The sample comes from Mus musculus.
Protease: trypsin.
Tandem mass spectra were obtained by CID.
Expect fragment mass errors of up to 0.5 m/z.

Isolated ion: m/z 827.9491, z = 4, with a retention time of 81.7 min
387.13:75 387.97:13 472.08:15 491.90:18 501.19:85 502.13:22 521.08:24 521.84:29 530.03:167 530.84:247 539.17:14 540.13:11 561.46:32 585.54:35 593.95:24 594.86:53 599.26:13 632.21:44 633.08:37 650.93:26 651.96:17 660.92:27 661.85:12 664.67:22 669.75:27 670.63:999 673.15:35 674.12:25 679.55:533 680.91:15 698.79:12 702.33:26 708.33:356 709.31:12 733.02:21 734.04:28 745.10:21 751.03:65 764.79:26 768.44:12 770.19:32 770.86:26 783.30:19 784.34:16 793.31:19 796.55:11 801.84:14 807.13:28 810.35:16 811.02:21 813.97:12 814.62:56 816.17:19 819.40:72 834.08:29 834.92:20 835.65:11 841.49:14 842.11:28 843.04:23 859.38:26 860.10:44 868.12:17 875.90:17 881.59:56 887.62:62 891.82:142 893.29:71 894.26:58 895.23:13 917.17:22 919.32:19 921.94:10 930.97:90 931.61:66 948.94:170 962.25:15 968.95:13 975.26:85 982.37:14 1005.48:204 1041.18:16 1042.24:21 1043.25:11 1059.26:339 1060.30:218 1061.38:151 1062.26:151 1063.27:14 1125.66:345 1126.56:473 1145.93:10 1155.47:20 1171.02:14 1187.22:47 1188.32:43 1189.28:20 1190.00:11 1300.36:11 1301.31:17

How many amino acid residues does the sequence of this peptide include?
The peptide is 25 residues long.

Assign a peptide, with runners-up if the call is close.
1. [TMT6plex]-EIPQAMTK[TMT6plex]PEVVNILQPQTTMNPDR | very high, 99%

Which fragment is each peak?
* 679.55 = b8++
* 1125.66 = b16++
* 1059.26 = y9
* 1060.30 = y9 13C
* 1005.48 = b14++
* 948.94 = b13++
* 530.03 = y9++
* 891.82 = b12++
* 501.19 = y4
* 387.13 = y3
* 632.21 = y5
* 502.13 = y4 13C
* 387.97 = y3 13C

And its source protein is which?
RNA-binding protein Nova-2 (Nova2, A0A1W2P872), residues 105 to 129.

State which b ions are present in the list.
b8, b12, b13, b14 and b16.